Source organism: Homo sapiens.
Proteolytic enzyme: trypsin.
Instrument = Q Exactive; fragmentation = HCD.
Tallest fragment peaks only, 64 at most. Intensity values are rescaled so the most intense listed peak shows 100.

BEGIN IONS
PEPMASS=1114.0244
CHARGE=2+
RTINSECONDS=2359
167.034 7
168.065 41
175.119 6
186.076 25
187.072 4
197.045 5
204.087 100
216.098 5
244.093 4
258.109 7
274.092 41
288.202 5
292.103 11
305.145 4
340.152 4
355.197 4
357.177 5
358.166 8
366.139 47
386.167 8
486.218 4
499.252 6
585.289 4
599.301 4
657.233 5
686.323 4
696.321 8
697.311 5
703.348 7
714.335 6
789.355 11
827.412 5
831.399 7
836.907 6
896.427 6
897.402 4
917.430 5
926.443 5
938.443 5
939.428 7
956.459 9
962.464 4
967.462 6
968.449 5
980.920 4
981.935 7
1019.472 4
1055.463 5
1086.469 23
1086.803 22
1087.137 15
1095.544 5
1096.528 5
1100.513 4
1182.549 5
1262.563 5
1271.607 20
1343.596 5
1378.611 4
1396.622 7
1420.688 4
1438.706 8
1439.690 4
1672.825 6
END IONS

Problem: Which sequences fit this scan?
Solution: EVELNELEPEKQPMNAASGAA 0.99

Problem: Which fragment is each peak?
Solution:
305.15 y4
340.15 b3-H2O
358.17 b3
585.29 b5
696.32 b6-H2O
697.31 b6-NH3
714.34 b6
789.36 y9
827.41 b7
926.44 b16^2+
938.44 b8-H2O
939.43 b8-NH3
956.46 b8
1182.55 b10
1271.61 y13
1420.69 b12-H2O
1438.71 b12

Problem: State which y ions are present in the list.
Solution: y4, y9 and y13.

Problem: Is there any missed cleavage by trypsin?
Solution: Yes, 1: after K11.

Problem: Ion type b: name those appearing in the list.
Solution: b3, b5, b6, b7, b8, b10, b12 and b16.